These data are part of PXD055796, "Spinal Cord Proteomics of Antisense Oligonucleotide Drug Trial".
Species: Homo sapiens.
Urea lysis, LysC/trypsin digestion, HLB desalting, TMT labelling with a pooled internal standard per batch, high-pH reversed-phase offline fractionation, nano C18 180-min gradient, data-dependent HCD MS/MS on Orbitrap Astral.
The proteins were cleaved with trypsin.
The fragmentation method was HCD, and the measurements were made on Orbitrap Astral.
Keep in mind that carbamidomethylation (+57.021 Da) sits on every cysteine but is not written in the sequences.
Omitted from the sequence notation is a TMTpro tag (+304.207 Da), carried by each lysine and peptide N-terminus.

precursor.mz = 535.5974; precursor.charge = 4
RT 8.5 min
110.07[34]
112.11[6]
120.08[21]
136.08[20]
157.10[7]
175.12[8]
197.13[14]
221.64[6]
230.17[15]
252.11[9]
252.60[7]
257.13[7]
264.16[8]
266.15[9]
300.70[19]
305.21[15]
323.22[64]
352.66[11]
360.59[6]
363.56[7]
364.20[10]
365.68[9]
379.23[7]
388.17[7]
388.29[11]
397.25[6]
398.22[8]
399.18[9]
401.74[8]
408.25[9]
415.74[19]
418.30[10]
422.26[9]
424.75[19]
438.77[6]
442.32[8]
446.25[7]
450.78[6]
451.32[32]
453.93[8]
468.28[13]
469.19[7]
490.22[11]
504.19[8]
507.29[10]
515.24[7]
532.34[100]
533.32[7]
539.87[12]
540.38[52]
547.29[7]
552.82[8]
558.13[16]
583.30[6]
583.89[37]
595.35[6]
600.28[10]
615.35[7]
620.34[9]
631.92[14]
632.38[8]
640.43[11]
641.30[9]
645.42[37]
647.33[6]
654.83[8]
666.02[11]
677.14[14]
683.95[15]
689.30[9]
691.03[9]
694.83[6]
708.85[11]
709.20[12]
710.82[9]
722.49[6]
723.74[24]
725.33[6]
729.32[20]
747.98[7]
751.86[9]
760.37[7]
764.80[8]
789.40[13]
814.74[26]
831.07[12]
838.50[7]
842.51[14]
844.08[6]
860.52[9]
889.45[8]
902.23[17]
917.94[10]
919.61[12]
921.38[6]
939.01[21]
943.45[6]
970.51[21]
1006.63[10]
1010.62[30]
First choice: LNIQSLSPVKK [near certain]
Mods: only the fixed ones; Formula: C79[13C]21H174N18[15N]6O25; Theoretical neutral mass: 2138.3609 Da; Mass error: -0.2 ppm; Matched intensity: 28%; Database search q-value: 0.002; Source protein: Periaxin (PRX, Q9BXM0); Species: Homo sapiens; Order taken from the database: P8-V9
Peak assignments: 305.21 -> whole tag; 360.59 -> y4+++; 397.25 -> internal LSPV; 418.30 -> b1; 442.32 -> y2++; 451.32 -> y1; 532.34 -> b2; 540.38 -> y4++; 583.89 -> y5++; 631.92 -> y6-NH3++; 640.43 -> y6++; 645.42 -> b3; 683.95 -> y7++; 747.98 -> y8++; 842.51 -> b5-H2O; 860.52 -> b5